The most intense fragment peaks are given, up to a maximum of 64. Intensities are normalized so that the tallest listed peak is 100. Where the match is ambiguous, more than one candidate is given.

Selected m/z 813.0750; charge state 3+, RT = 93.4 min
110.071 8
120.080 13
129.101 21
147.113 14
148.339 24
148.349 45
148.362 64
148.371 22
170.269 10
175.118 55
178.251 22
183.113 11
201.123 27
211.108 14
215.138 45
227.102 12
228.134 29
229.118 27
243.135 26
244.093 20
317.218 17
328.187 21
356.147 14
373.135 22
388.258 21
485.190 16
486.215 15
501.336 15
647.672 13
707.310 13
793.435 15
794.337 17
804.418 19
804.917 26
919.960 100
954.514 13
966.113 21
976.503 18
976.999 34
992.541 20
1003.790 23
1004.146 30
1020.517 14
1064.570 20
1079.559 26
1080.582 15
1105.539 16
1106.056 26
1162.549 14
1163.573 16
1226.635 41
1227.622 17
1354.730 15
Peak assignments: 147.113 y1 +K | 317.218 y3 +GL | 388.258 y4 +A | 501.336 y5 +L | 793.435 y7 +EY | 992.541 y9 +AQ | 1079.559 y10 +S | 1226.635 y11 +F | 1354.730 y12 +K | 919.960 y16^2+ | 976.503 y17^2+ +L | 1105.539 y19^2+ +EE | 1162.549 y20^2+ +N | 228.134 b2 +IN | 486.215 b4 +EE | 129.101 y1-18 | 211.108 b2-17 | 373.135 int(NEE) | 120.080 F immonium | 976.999 y17^2+ iso1
Peptide: INEELPEEEKFSAQEYLAGLK
Confidence in the match: almost certain, 99%
PTMs: none
Molecular formula: C109H169N25O38
Monoisotopic mass: 2436.2060 Da
Error: -1.2 ppm
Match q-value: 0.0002
Neutral mass: 2436.203 Da
Stretches of unproven order: P6-E9, A13-Q14, E15-Y16, G19-L20

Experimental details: Sample details: organism: Saccharomyces cerevisiae. The protease here was trypsin. Fragmentation by HCD.